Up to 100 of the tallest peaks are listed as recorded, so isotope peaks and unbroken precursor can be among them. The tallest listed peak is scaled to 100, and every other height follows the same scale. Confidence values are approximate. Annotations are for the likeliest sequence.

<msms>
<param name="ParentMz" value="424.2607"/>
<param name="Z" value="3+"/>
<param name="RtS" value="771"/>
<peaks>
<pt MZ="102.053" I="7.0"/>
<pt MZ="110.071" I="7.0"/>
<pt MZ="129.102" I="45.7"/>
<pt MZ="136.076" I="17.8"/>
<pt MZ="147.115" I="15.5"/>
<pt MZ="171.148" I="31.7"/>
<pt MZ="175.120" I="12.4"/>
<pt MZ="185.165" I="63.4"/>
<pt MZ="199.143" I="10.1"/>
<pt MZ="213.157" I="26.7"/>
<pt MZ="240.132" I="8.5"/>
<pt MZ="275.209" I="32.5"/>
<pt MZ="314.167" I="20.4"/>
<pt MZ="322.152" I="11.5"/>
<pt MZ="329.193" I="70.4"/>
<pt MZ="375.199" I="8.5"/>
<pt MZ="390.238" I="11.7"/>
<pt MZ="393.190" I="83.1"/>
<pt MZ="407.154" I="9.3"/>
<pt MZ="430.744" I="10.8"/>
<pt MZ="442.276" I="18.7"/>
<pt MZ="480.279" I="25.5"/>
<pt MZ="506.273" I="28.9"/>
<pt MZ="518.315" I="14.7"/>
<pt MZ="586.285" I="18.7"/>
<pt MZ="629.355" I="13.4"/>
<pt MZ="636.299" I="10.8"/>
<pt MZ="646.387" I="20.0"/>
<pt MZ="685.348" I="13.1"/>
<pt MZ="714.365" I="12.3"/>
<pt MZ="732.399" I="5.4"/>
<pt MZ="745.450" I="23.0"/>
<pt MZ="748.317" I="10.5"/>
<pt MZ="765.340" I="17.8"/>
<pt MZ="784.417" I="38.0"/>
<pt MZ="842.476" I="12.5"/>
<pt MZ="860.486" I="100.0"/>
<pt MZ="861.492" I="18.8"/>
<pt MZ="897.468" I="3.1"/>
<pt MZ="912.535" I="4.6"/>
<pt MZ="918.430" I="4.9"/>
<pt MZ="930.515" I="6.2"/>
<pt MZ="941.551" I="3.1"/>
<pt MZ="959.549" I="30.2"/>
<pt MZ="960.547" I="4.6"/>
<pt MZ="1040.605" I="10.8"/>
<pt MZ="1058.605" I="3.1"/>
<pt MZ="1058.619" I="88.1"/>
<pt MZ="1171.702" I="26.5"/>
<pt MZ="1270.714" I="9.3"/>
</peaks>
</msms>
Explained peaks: 147.115 = y1 +K, 275.209 = y2 +K, 390.238 = y3 +D, 646.387 = y5 +QK, 745.450 = y6 +V, 860.486 = y7 +D, 430.744 = y7^2+, 959.549 = y8 +V, 480.279 = y8^2+, 1058.619 = y9 +V, 1171.702 = y10 +I, 213.157 = b2 +VI, 129.102 = y1-18, 629.355 = y5-17, 842.476 = y7-18, 941.551 = y8-18, 1040.605 = y9-18, 185.165 = a2, 171.148 = int(VV-28), 199.143 = int(VV), 861.492 = y7 isotope, 960.547 = y8 isotope
Proposed peptides:
  VIVVDVQKDKK (99%)
Molecular formula: C57H103N15O17; Matched intensity: 57%; Bonds covered: 9 of 10; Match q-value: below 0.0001; Order not fixed by the main ion series: Q7-K8

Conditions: Origin (species): Cyprinus carpio. Experimental condition: material: skin mucus; treatment: Ichthyophthirius multifiliis exposure by cohabitation; time: 1 day post-exposure; group: exposed 1 day. The protease here was trypsin. Acquisition was done on TripleTOF 5600.